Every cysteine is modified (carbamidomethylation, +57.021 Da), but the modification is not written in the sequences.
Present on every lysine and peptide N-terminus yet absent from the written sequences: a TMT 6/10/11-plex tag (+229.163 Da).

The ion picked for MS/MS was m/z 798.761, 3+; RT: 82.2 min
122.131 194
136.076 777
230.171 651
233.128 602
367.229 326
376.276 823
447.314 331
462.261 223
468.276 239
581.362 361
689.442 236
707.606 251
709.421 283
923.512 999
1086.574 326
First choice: HTIQVDYIPYMDELAK, 0.99
Chemical formula: C104[13C]8H174N22[15N]2O31S
Calculated mass: 2393.2707 Da
Backbone bonds with an ion: 9 of 15
Neutral mass: 2393.261 Da
Order taken from the database: V5-D6, I8-D12, E13-L14
Marked peaks:
y_1: 376.276
y_2: 447.314
y_4: 689.442
b_1: 367.229
b_2: 468.276
b_3: 581.362
b_4: 709.421
b_6: 923.512
b_6 2+: 462.261
b_7: 1086.574
Y immonium: 136.076
intact tag: 230.171

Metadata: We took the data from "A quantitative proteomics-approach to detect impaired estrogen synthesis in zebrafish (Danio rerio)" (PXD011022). Taxon: Danio rerio. The sample: material: liver; time: 21 days exposure. Proteins were digested with trypsin. Note that the instrument was Q Exactive.